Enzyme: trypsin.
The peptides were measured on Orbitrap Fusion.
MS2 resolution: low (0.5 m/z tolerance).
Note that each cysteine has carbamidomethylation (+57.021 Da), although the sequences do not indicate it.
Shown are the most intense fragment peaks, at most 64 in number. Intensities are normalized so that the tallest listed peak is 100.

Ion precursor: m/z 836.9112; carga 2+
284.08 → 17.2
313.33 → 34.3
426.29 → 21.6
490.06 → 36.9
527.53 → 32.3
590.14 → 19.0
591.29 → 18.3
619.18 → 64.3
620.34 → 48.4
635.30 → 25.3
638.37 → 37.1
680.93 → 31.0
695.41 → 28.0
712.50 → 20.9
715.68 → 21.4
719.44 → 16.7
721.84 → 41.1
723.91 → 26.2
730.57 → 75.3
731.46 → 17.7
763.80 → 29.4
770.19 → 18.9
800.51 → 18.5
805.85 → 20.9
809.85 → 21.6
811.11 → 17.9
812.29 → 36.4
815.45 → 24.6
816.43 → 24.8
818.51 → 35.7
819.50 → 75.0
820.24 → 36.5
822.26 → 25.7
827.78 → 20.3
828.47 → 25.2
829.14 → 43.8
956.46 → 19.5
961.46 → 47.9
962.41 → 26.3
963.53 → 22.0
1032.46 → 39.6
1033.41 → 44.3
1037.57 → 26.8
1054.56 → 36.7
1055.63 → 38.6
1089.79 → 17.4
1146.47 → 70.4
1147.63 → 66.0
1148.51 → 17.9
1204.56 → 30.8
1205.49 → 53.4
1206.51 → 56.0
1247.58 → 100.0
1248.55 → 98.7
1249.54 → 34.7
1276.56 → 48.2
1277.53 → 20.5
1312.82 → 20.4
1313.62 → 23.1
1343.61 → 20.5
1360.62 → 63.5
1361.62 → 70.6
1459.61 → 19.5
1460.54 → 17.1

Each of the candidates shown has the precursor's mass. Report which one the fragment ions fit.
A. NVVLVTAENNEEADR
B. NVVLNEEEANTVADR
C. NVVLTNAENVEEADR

Pick C, NVVLTNAENVEEADR. Matched b and y ions by option: 12 for A, 8 for B and 16 for C.

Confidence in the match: high, 99%
Fragment matches: 313.33 b3+; 426.29 b4+; 619.18 y5+; 680.93 y12++; 695.41 b7-NH3+; 712.50 b7+; 730.57 y13++; 827.78 p-H2O++; 961.46 y8+; 962.41 y8+ isotope; 1032.46 y9+; 1037.57 b10-NH3+; 1054.56 b10+; 1146.47 y10+; 1247.58 y11+; 1248.55 y11+ isotope; 1343.61 y12-NH3+; 1360.62 y12+; 1459.61 y13+; 1460.54 y13+ isotope